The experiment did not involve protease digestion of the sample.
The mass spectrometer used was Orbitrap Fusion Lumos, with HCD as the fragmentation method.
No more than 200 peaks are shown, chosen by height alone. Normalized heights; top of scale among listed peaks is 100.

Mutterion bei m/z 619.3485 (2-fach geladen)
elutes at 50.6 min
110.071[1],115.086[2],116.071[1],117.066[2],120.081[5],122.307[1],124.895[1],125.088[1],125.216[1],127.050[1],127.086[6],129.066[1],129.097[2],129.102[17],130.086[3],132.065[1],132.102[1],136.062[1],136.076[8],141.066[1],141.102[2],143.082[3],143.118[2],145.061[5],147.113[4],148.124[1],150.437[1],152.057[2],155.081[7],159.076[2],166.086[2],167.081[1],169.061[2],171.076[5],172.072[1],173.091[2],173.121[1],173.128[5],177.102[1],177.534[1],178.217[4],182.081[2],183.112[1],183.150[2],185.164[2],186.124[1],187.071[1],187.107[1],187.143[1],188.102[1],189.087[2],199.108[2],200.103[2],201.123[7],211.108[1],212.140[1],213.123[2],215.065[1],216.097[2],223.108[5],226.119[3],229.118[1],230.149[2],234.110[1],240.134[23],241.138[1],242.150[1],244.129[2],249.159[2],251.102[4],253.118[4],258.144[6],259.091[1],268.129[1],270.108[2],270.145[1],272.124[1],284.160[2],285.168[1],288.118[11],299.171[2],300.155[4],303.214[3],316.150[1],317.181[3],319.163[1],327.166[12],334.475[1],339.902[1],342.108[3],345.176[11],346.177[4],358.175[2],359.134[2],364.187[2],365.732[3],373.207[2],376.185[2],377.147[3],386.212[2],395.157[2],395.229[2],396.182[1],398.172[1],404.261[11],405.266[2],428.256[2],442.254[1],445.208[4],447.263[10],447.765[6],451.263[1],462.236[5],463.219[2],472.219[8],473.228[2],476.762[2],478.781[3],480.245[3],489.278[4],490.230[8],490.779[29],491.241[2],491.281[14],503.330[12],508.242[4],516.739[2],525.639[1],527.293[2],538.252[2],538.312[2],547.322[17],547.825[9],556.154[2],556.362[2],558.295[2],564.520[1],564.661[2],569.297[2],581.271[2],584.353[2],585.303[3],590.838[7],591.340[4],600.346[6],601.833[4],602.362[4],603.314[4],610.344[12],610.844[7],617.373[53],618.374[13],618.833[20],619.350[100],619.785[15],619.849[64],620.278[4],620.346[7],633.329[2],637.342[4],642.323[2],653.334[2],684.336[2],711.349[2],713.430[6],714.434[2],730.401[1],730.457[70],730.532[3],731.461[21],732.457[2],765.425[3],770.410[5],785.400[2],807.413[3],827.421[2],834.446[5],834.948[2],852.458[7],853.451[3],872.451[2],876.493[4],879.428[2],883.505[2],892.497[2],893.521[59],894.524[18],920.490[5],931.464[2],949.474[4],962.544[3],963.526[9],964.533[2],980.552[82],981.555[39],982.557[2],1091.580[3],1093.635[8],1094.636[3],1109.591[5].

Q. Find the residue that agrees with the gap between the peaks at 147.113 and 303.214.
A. Observed difference: 156.101. Matching residue: arginine (R). Residue mass: 156.101.

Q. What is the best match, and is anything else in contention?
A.
1. GSLSYLNVTRK (confidence 99%)

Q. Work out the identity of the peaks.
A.
147.113 y1
303.214 y2
404.261 y3
503.330 y4
617.373 y5
730.457 y6
365.732 y6^2+
893.521 y7
447.263 y7^2+
980.552 y8
490.779 y8^2+
1093.635 y9
547.322 y9^2+
590.838 y10^2+
145.061 b2
258.144 b3
345.176 b4
508.242 b5
1091.580 b10
129.102 y1-H2O
130.086 y1-NH3
600.346 y5-NH3
713.430 y6-NH3
876.493 y7-NH3
962.544 y8-H2O
963.526 y8-NH3
538.312 y9-H2O^2+
127.050 b2-H2O
240.134 b3-H2O
327.166 b4-H2O
490.230 b5-H2O
603.314 b6-H2O
117.066 a2
230.149 a3
317.181 a4
480.245 a5
610.344 precursor-H2O^2+
619.350 precursor^2+
173.128 SL-CO internal
183.112 SL-H2O internal
201.123 SL internal
223.108 SY-CO internal
251.102 SY internal
346.177 LSY-H2O internal
364.187 LSY internal
136.076 immonium Y
241.138 b3-H2O 13C
405.266 y3 13C
447.765 y7^2+ 13C
491.281 y8^2+ 13C
547.825 y9^2+ 13C
591.340 y10^2+ 13C
610.844 precursor-H2O^2+ 13C
618.374 y5 13C
619.849 precursor^2+ 13C
620.346 precursor^2+ 13C2
714.434 y6-NH3 13C
731.461 y6 13C
894.524 y7 13C
964.533 y8-NH3 13C
981.555 y8 13C
982.557 y8 13C2
1094.636 y9 13C